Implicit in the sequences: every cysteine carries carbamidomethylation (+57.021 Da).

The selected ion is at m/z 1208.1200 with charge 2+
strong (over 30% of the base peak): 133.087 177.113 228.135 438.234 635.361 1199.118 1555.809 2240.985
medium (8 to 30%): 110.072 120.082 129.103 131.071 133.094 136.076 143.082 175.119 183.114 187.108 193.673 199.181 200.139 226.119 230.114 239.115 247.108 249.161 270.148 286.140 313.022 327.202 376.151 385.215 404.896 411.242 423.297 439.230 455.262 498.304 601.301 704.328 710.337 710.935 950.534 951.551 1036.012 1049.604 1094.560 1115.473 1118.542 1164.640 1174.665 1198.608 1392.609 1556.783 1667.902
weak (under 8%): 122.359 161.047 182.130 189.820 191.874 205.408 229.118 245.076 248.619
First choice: QVVQYEIDFQ(+0.98)DVTTLHITHK
P(correct): 0.65
Could also be: QVVQYEIDFQDVTTLHITHK with an M+1 precursor (0.20)
Ion assignments (top candidate): 385.215 is y3, 498.304 is y4, 635.361 is y5, 950.534 is y8, 1049.604 is y9, 1164.640 is y10, 1094.560 is y18 2+, 228.135 is b2, 327.202 is b3, 455.262 is b4, 129.103 is y1-H2O, 1036.012 is y17-H2O 2+, 438.234 is b4-NH3, 601.301 is b5-NH3, 200.139 is a2, 1199.118 is precursor-H2O 2+, 110.072 is Imm-H, 120.082 is Imm-F, 136.076 is Imm-Y

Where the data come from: This one is from Homo sapiens. The peptides come from proteins digested with trypsin. Fragmentation method: HCD.